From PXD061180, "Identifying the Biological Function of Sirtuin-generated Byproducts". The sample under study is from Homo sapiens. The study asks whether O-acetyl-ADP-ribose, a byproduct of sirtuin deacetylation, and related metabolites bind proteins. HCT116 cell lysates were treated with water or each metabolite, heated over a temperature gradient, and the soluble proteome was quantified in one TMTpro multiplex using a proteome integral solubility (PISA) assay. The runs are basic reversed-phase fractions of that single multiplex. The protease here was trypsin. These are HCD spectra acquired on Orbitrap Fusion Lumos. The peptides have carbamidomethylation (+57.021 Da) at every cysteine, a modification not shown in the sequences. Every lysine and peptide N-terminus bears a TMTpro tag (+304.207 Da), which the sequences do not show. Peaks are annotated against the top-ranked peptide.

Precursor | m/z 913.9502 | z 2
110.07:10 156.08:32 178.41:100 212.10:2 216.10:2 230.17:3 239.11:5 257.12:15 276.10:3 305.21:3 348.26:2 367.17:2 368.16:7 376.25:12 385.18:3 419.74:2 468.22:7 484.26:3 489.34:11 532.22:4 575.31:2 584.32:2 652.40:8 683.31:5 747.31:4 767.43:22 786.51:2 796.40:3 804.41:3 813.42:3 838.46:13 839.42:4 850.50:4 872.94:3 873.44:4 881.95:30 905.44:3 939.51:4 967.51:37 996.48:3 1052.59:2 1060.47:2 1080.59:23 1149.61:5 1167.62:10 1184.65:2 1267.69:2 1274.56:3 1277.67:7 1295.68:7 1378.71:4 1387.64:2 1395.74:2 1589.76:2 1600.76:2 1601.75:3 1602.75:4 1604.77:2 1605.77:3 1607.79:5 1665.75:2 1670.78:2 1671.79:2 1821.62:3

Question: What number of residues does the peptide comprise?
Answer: Length: 13 residues.

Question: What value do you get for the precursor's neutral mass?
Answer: 1825.886 Da. Working: subtract the proton mass 1.00728 from the m/z, then multiply by 2.

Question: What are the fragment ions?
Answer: 156.08 (y1+); 257.12 (y2+); 385.18 (y3+); 532.22 (y4+); 747.31 (y6+); 1060.47 (y9+); 376.25 (b1+); 489.34 (b2+); 652.40 (b3+); 767.43 (b4+); 838.46 (b5+); 967.51 (b6+); 1080.59 (b7+); 1167.62 (b8+); 1295.68 (b9+); 239.11 (y2-H2O+); 367.17 (y3-H2O+); 368.16 (y3-NH3+); 468.22 (y4-CH4SO+); 683.31 (y6-CH4SO+); 796.40 (y7-CH4SO+); 996.48 (y9-CH4SO+); 1274.56 (y11-CH4SO+); 1387.64 (y12-CH4SO+); 1149.61 (b8-H2O+); 1277.67 (b9-H2O+); 1378.71 (b10-CH4SO+); 348.26 (a1+); 939.51 (a6+); 1052.59 (a7+); 1267.69 (a9+); 881.95 (p-CH4SO++); 905.44 (p-NH3++); 216.10 (int. SQ); 276.10 (int. QM[Oxidation]); 110.07 (Imm-H); 305.21 (whole tag)

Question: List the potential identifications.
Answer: ALYDAELSQM[Oxidation]QTH [99%]

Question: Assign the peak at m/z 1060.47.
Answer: The ion at m/z 1060.47 is y9+, corresponding to the last 9 residues (AELSQMQTH), charge 1+.

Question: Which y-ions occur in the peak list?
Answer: y1, y2, y3, y4, y6 and y9.